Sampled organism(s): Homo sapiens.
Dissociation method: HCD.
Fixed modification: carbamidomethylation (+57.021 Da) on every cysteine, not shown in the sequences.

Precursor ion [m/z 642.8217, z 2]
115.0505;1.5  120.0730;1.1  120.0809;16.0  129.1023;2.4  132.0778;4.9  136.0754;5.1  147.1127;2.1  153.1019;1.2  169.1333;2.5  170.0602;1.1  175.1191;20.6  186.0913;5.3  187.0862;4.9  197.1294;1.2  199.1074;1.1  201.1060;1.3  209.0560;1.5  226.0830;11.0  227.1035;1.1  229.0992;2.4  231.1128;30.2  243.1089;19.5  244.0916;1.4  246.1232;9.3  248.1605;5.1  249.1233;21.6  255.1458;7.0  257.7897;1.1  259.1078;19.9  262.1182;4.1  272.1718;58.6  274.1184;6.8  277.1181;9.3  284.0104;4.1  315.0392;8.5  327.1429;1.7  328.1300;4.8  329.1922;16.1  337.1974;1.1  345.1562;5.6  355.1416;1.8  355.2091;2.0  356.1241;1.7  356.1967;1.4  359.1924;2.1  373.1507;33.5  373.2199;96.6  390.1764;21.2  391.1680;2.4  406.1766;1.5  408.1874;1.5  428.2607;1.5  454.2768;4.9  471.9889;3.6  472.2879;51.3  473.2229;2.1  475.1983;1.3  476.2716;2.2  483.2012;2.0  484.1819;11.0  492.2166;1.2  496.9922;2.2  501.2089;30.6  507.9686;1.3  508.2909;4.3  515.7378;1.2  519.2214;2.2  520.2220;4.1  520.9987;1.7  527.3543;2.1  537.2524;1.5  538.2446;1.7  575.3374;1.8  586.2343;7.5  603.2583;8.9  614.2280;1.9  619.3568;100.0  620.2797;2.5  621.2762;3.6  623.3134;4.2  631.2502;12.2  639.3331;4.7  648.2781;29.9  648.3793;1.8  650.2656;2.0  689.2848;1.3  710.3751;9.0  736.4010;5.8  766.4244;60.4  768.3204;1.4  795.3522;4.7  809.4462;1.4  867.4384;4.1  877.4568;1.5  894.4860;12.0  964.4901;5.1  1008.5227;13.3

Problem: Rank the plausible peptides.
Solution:
* EFNQFFVTPR (confidence 0.99)

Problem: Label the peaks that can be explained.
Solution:
- 120.0809: Imm-F
- 175.1191: y1
- 199.1074: int TP
- 243.1089: int NQ
- 249.1233: a2
- 255.1458: y2-NH3
- 259.1078: b2-H2O
- 262.1182: int FN
- 272.1718: y2
- 277.1181: b2
- 355.2091: y3-H2O
- 356.1967: y3-NH3
- 373.1507: b3-H2O
- 373.2199: y3
- 390.1764: int FNQ
- 454.2768: y4-H2O
- 472.2879: y4
- 501.2089: b4-H2O
- 519.2214: b4
- 619.3568: y5
- 648.2781: b5-H2O
- 766.4244: y6
- 795.3522: b6-H2O
- 877.4568: y7-NH3
- 894.4860: y7
- 1008.5227: y8

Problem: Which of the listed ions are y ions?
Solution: y1, y2, y3, y4, y5, y6, y7 and y8.